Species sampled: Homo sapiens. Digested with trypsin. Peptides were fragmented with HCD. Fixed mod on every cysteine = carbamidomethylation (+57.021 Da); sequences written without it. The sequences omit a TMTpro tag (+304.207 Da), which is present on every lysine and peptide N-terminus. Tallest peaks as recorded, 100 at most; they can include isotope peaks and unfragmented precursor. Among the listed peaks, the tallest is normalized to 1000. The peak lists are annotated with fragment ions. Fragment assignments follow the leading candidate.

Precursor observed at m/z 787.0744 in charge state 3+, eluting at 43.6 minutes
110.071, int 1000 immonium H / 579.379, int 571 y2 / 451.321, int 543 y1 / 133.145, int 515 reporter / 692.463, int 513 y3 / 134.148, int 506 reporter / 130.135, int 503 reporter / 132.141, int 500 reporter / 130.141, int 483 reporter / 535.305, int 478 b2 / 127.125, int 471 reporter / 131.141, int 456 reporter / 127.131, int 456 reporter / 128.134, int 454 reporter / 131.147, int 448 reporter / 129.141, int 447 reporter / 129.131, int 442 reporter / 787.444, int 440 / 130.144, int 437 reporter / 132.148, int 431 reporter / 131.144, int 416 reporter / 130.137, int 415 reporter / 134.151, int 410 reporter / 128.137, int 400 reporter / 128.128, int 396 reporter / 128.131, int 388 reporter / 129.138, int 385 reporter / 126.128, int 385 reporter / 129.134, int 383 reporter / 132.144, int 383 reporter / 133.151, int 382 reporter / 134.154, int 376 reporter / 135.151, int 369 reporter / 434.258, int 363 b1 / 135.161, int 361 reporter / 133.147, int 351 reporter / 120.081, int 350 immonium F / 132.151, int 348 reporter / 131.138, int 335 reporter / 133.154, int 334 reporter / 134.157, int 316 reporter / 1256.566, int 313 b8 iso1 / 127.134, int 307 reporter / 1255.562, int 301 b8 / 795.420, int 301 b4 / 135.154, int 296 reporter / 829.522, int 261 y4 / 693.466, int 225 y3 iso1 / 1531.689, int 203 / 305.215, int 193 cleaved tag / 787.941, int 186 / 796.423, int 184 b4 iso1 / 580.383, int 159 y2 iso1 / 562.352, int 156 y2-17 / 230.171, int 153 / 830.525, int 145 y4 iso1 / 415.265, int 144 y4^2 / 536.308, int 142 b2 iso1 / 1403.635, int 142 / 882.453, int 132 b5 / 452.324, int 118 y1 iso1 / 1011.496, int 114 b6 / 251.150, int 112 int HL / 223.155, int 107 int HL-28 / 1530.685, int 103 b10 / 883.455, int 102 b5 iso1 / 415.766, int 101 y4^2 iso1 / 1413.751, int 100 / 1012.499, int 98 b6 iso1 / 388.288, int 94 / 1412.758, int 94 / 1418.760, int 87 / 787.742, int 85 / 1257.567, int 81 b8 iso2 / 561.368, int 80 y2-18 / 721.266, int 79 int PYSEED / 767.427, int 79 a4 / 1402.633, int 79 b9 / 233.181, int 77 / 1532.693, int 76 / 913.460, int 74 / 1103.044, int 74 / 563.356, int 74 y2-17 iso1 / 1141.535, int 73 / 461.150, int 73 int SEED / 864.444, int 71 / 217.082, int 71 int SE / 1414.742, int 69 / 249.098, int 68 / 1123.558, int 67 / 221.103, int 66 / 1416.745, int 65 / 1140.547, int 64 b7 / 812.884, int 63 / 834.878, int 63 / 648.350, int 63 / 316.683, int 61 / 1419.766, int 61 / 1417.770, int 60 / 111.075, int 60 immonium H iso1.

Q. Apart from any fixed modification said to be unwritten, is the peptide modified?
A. No modifications to list.

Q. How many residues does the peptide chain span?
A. 14 residues in total.

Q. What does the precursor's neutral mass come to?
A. The calculation (m/z − 1.00728) × 3 returns 2358.201 Da.

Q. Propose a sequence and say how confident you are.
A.
  ETPYSEEDFQHLQK 0.99

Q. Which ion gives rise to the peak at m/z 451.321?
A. The peak at m/z 451.321 is assigned to y1, which represents the last residue (K), charge 1+.

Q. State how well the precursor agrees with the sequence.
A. Calculation gives m/z 787.0736, hence an error of +1.1 ppm.

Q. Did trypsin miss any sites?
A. Zero.

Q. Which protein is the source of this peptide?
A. Protein MIS12 homolog (MIS12, Q9H081), residues 106 to 119.